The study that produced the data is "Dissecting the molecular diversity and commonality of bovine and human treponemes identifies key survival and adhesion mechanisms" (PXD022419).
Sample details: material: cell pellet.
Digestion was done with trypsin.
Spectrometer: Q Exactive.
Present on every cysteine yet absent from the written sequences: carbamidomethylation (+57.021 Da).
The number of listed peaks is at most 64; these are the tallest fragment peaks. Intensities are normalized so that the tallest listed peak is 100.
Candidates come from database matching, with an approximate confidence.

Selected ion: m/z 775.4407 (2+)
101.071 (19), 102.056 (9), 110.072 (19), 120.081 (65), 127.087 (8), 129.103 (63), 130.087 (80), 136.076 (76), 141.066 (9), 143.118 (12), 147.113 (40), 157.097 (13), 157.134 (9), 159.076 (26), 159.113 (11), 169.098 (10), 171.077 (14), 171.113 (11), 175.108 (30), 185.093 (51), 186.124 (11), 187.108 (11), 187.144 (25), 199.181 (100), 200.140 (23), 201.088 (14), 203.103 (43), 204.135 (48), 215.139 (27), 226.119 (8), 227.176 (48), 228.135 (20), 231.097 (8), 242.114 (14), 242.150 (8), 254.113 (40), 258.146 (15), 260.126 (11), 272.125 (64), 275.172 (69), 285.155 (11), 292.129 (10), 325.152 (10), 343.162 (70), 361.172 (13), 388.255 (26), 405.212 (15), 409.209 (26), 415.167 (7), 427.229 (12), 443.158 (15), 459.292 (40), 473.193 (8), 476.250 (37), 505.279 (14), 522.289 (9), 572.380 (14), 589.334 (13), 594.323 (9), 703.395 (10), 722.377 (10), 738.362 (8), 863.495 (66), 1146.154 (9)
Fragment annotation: y1 = 147.113 | y2 = 204.135 | y3 = 275.172 | y4 = 388.255 | y5 = 459.292 | y6 = 572.380 | y9 = 863.495 | b2 = 203.103 | b4 = 361.172 | y1-H2O = 129.103 | y1-NH3 = 130.087 | y2-H2O = 186.124 | y2-NH3 = 187.108 | y3-NH3 = 258.146 | b2-H2O = 185.093 | b3-H2O = 272.125 | b4-H2O = 343.162 | a2 = 175.108 | int SA-H2O = 141.066 | int AV-CO = 143.118 | int SA = 159.076 | int AV = 171.113 | int NL-CO = 200.140 | int NL = 228.135 | int TSA-H2O = 242.114 | int LGA = 242.150 | int TSA = 260.126 | int AVN = 285.155 | int GAY = 292.129 | int LGAY = 405.212 | imm Y = 136.076
Sequences that fit:
1. TTSAVNLGAYLALAGK (90%)
Modified residues: none; Elemental formula: C69H116N18O22; Precursor error: +10.1 ppm; Matched intensity: 61%; Precursor neutral mass: 1548.867 Da; Order not fixed by the main ion series: S3-A4, V5-L7, G8-Y10